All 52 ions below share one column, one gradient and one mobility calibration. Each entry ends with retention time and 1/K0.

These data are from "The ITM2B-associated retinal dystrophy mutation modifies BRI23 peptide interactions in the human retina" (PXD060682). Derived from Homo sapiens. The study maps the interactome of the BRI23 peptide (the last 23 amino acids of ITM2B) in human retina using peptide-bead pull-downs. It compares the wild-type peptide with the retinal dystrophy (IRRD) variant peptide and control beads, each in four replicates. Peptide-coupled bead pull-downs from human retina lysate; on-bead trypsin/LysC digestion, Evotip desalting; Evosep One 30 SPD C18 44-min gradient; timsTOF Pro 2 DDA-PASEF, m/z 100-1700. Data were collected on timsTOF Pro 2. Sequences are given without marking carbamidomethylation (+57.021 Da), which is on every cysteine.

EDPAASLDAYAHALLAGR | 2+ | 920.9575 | 42.2 min | 1.183
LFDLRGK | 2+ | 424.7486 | 16.5 min | 0.801
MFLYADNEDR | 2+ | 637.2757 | 23.3 min | 0.958
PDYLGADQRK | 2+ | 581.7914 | 10.0 min | 0.890
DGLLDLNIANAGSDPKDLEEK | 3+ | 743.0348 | 34.6 min | 0.976
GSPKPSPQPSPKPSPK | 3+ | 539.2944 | 5.7 min | 0.921
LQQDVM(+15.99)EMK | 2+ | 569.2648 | 16.8 min | 0.898
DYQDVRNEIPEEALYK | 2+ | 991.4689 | 28.6 min | 1.164
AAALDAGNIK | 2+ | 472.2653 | 12.8 min | 0.820
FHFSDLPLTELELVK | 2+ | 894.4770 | 41.8 min | 1.154
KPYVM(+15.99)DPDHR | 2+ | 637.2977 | 6.4 min | 0.897
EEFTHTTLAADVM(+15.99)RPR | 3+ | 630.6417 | 18.2 min | 0.912
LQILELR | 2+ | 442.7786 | 31.5 min | 0.814
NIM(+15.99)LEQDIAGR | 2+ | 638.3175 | 23.2 min | 0.927
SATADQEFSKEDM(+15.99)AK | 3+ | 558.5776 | 12.2 min | 0.840
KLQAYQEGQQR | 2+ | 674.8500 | 7.2 min | 0.950
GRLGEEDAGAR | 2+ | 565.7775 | 6.2 min | 0.860
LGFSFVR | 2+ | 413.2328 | 31.4 min | 0.769
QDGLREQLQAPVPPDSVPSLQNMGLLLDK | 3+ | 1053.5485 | 41.7 min | 1.105
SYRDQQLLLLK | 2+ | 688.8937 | 26.6 min | 1.043
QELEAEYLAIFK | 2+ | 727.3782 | 40.3 min | 1.062
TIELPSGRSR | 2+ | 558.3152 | 34.8 min | 0.888
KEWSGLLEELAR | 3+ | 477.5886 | 36.2 min | 0.791
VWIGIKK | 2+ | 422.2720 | 16.8 min | 0.780
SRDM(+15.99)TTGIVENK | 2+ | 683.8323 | 10.9 min | 0.945
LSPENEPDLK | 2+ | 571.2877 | 13.6 min | 0.872
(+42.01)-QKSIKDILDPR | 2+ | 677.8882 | 19.8 min | 1.020
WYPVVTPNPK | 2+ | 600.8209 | 26.5 min | 0.915
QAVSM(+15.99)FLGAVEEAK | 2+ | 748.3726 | 36.4 min | 1.037
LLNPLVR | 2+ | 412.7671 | 25.3 min | 0.782
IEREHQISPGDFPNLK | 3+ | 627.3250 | 22.4 min | 0.866
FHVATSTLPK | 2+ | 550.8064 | 15.9 min | 0.885
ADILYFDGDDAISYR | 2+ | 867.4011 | 35.5 min | 1.101
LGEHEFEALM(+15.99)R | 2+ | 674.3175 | 20.7 min | 0.973
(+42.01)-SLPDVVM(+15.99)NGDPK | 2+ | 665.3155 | 16.8 min | 0.946
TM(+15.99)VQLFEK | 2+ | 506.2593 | 20.8 min | 0.858
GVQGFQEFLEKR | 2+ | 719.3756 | 31.5 min | 1.040
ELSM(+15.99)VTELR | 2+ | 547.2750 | 27.0 min | 0.890
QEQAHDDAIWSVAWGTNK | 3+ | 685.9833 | 32.6 min | 0.949
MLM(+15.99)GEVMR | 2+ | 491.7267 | 14.9 min | 0.831
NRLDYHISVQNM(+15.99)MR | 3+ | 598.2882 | 26.4 min | 0.849
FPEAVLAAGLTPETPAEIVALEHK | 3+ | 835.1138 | 41.5 min | 1.133
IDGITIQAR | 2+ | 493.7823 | 20.7 min | 0.832
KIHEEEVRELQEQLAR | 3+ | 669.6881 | 22.2 min | 0.905
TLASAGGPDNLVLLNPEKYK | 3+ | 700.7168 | 33.0 min | 0.993
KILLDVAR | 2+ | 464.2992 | 21.8 min | 0.831
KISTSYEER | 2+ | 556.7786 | 7.5 min | 0.883
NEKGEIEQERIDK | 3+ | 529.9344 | 8.0 min | 0.785
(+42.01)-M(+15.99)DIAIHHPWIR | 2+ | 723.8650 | 27.4 min | 1.048
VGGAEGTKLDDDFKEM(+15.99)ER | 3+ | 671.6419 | 22.2 min | 0.931
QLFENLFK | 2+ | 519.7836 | 36.5 min | 0.878
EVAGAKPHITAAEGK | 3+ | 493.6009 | 7.9 min | 0.868